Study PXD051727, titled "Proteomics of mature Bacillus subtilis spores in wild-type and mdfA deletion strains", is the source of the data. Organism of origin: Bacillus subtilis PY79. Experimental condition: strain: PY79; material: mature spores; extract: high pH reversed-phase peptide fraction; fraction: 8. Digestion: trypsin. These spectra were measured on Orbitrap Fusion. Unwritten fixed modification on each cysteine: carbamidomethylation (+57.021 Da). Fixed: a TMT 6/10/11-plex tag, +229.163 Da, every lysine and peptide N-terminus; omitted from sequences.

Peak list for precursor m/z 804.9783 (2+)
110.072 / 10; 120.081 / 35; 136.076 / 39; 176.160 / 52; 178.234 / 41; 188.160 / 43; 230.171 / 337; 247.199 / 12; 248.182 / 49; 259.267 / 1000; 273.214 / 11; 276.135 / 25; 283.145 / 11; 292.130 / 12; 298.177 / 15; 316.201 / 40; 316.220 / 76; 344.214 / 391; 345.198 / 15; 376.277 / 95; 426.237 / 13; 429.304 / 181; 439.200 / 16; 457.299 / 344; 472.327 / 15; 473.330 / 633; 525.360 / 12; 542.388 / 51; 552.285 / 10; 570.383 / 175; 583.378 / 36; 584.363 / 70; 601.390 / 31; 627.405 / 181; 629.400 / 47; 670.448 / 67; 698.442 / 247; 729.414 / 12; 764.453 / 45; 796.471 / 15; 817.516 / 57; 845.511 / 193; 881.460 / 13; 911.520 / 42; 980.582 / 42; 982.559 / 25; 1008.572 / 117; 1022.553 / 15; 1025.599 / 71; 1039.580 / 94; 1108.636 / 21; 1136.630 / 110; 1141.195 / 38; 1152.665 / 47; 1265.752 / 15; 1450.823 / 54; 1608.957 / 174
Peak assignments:
y(2) 473.330
b(1) 344.214
b(2) 457.299
intact tag 230.171
b(5) 698.442
b(6) 845.511
a(2) 429.304
b(4) 627.405
b(3) 570.383
precursor 1608.957
b(7) 1008.572
b(8) 1136.630
y(1) 376.277
y(7) 1039.580
a(1) 316.220
y(3)-NH3 584.363
a(5) 670.448
a(6) 817.516
a(3) 542.388
y(8) 1152.665
y(4) 764.453
a(7) 980.582
y(5) 911.520
immonium Y 136.076
y(3)-H2O 583.378
immonium F 120.081
y(3) 601.390
int(GAF) 276.135
y(6) 982.559
a(8) 1108.636
int(FYQ) 439.200
y(9) 1265.752
y(7)-NH3 1022.553
precursor-NH3(2+) 796.471
int(YQ) 292.130
Leading candidate: NLIGAFYQPK
Confidence: 99%
PTMs: only the fixed ones | Formula: C71[13C]8H123N15[15N]2O18 | Precursor mass error: -1.3 ppm | Cleavages seen: 9 of 9 | From protein: 3-dehydroquinate synthase (aroB, P31102) | Protein positions: 152-161 | Species: Bacillus subtilis